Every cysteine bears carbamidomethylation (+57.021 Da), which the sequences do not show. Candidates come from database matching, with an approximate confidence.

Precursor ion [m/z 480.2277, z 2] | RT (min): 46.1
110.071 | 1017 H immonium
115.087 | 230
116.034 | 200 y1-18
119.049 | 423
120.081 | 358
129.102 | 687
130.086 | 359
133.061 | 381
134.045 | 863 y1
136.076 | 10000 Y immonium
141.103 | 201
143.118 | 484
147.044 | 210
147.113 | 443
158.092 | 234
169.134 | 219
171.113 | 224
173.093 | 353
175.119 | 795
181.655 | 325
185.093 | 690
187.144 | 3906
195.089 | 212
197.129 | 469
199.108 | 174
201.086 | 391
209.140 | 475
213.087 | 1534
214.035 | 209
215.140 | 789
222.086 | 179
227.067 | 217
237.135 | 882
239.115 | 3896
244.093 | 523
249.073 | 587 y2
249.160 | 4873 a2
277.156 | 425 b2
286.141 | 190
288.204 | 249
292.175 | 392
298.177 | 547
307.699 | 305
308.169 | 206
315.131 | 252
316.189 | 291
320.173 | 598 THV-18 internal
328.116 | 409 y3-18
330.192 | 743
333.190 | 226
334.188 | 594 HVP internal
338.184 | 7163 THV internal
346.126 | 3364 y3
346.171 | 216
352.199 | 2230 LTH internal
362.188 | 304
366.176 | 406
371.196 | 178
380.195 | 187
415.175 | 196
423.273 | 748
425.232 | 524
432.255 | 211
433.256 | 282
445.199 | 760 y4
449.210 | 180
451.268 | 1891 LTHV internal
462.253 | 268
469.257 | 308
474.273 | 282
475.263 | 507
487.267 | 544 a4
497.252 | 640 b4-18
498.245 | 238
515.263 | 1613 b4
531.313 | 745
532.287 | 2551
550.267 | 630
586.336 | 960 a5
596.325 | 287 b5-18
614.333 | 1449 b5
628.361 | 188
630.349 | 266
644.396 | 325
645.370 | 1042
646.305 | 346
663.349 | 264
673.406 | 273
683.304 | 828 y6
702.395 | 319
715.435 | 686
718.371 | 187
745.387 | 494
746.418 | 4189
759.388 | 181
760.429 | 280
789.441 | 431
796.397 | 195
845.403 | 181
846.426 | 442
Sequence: YLTHVPDD (0.99)
Modifications: none | Precursor error: +1.3 ppm | Explained intensity: 49% | Bonds covered: 5 of 7 | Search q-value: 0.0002 | Observed mass: 958.441 Da
Likely also present: TITIGAAGTR, charge 2, m/z 480.78; its peaks: 175.12 [y1], 215.14 [b2], 316.19 [b3], 333.19 [y3], 475.26 [y5], 532.29 [y6], 645.37 [y7], 746.42 [y8]

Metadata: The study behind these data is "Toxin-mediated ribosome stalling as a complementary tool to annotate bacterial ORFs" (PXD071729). The origin of the sample is Mycobacterium tuberculosis H37Rv. Digestion of the proteins employed trypsin. Instrument = Orbitrap Eclipse.